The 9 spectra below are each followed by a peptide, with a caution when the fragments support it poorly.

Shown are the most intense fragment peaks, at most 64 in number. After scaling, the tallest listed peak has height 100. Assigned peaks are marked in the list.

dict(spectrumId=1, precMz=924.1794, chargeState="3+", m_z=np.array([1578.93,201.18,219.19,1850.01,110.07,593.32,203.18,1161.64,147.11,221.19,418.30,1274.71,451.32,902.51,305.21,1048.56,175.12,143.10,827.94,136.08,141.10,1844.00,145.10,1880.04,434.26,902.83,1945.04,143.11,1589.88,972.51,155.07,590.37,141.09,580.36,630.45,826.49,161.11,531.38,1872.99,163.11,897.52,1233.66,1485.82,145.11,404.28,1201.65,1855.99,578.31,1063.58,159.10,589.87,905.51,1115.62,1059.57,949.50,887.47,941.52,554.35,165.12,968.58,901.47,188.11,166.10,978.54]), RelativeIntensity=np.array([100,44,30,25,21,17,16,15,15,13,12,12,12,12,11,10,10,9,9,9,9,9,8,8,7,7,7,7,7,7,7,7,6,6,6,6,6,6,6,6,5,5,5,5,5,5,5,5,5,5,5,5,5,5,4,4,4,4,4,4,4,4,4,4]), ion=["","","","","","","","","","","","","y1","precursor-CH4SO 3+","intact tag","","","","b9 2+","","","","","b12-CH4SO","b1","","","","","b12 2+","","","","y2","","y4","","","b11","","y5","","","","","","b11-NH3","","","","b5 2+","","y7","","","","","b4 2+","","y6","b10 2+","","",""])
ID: (+304.21)-EQLK(+304.21)AVM(+15.99)DDFAAFVEK(+304.21) with an M+1 precursor, probability 0.85
PTMs: an iTRAQ 8-plex tag on the N-terminus, an iTRAQ 8-plex tag on K4, oxidation on M7 and an iTRAQ 8-plex tag on K16 | Formula: C104[13C]21H201N28[15N]3O36S | Matched intensity: 18% | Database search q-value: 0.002

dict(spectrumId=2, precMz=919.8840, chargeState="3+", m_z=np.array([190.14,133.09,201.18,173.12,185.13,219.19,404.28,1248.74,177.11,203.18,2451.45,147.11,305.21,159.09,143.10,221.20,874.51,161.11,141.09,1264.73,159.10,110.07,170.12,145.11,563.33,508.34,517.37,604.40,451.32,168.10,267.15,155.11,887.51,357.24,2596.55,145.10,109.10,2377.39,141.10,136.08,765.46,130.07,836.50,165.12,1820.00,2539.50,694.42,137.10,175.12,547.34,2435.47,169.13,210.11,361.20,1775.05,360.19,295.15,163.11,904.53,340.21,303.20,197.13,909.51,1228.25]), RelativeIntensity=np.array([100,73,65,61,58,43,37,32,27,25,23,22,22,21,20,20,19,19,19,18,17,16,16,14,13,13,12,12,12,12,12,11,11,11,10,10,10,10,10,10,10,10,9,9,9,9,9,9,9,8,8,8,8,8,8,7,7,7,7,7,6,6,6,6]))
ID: unidentified

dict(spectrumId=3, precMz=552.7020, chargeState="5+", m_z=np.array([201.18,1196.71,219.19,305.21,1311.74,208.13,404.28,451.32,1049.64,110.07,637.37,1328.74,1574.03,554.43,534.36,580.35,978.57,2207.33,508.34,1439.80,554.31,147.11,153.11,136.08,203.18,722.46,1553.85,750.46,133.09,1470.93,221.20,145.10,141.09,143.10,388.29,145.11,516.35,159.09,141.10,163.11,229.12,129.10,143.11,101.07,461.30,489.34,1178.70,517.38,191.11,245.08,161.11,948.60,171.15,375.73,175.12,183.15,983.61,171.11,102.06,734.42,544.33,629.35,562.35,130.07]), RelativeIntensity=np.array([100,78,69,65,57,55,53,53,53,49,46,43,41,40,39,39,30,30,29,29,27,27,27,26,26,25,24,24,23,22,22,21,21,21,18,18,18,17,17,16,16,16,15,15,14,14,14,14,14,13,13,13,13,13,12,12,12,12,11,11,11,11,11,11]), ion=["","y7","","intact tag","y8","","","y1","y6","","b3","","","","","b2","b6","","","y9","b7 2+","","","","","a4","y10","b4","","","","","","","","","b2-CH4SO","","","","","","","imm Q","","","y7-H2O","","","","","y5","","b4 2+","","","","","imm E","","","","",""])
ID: M(+15.99)K(+304.21)GLIDEVNQDFTNRINK(+304.21), probability 0.95
PTMs: oxidation on M1, an iTRAQ 8-plex tag on K2 and an iTRAQ 8-plex tag on K18 | Formula: C105[13C]14H199N33[15N]2O37S | Matched intensity: 36% | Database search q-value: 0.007

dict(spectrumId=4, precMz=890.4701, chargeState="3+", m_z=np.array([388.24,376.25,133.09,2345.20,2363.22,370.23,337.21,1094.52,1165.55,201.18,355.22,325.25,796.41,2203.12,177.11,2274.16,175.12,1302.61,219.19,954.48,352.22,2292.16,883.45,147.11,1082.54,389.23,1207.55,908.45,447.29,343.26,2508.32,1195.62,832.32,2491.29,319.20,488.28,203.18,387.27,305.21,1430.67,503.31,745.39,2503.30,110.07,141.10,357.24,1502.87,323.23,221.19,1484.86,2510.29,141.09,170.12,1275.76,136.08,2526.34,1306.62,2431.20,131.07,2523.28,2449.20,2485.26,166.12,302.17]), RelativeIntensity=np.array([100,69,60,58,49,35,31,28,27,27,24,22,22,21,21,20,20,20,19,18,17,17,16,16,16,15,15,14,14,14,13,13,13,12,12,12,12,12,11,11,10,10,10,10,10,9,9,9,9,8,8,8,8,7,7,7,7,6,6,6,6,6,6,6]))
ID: no confident match

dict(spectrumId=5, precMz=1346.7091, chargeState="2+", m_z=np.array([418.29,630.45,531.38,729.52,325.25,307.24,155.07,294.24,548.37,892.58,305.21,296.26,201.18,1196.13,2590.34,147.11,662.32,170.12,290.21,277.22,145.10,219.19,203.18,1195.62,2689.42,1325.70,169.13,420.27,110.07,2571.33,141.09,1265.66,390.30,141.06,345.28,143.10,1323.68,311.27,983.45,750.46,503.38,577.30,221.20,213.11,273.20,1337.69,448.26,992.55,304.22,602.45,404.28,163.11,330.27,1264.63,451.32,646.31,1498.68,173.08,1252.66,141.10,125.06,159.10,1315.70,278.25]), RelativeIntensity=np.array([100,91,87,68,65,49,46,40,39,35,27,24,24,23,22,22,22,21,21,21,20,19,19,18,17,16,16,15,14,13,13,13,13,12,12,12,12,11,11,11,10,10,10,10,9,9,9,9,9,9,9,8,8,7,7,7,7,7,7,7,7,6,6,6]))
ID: unknown

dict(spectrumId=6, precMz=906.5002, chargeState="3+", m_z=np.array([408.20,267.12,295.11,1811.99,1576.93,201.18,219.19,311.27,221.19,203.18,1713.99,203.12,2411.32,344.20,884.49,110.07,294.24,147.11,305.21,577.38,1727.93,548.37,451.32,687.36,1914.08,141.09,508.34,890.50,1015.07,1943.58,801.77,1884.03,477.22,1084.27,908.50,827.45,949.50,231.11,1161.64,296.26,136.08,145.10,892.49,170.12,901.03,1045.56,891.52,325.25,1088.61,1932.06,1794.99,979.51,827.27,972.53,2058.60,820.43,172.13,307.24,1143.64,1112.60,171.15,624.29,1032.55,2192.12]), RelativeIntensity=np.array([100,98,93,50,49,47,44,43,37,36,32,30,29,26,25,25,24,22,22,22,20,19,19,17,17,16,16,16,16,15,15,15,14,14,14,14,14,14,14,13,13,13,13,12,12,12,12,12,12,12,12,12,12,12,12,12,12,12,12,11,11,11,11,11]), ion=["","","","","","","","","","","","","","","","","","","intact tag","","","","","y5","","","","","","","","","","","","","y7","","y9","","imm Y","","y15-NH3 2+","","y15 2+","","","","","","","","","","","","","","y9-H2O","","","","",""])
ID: (+304.21)-NVDAVGGEALGRLLVVYPWTQR, probability 0.45

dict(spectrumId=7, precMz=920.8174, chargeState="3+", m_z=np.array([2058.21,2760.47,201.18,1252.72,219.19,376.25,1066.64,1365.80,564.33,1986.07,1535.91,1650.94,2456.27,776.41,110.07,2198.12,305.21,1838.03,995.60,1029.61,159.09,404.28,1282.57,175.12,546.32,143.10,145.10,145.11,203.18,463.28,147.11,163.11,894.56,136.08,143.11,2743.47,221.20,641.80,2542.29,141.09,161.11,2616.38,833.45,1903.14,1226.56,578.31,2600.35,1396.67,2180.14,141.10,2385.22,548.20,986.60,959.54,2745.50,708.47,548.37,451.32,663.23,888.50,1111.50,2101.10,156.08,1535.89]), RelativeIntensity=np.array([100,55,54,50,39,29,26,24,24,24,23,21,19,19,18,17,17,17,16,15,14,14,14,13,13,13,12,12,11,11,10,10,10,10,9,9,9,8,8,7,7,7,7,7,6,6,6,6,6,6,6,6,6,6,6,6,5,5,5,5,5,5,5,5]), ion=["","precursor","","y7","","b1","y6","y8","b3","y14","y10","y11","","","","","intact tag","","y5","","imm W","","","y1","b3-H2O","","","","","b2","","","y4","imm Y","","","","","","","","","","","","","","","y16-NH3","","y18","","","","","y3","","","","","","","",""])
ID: (+304.21)-ASTPNGYDN(+0.98)GIIWATWK(+304.21)TR, probability 0.60 or (+304.21)-ASTPN(+0.98)GYDNGIIWATWK(+304.21)TR, probability 0.40
The fragments leave the site open.

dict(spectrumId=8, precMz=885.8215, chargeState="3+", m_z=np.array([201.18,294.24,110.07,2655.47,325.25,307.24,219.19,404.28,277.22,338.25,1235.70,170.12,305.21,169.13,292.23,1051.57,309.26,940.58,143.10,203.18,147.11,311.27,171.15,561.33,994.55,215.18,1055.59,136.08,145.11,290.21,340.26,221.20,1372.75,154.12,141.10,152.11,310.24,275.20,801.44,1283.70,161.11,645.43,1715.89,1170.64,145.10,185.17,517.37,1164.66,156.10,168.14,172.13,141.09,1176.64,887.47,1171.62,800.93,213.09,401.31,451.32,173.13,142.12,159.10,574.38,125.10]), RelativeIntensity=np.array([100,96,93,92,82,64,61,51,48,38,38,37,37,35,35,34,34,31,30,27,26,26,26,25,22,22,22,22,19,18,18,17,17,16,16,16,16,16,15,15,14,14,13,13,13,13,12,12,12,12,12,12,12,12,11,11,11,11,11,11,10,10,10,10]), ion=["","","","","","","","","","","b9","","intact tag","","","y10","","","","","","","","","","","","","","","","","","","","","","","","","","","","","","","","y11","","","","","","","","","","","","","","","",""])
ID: (+304.21)-ASMAAVLTWALALLSAFSATQAR with an M+1 precursor, probability 0.50 or (+304.21)-GRPDRPRDLELTDLAERSVR, probability 0.15
More than one sequence is compatible with the scan.

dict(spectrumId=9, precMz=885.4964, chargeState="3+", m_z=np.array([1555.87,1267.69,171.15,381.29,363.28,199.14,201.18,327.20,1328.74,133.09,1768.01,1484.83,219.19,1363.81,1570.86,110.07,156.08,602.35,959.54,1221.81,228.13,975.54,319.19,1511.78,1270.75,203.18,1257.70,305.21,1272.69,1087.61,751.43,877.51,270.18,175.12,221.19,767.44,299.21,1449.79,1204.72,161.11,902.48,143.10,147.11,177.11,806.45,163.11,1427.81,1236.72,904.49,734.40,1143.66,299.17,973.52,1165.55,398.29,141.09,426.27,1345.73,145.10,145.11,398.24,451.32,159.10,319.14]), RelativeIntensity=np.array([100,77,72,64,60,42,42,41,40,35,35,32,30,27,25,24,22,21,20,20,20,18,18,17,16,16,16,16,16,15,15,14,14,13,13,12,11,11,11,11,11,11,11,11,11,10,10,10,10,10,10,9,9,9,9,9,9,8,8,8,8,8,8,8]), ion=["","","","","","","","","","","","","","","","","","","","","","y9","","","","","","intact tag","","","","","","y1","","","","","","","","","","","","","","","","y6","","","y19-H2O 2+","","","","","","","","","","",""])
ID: (+304.21)-RDIVFLVDGSSALGLANFNAIR with an M+2 precursor, probability 0.55 or (+304.21)-YLEGQLALSFRSRLVAHAYR, probability 0.10
More than one sequence is compatible with the scan.

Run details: The specimen is from Homo sapiens. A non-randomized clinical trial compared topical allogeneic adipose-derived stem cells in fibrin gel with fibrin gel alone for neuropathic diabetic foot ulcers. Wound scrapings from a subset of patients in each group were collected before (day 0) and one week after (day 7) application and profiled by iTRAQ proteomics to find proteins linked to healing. Protein digestion was performed with trypsin. Recorded on Q Exactive. Fragment m/z values are singly charged equivalents where a charge could be assigned, and as recorded otherwise.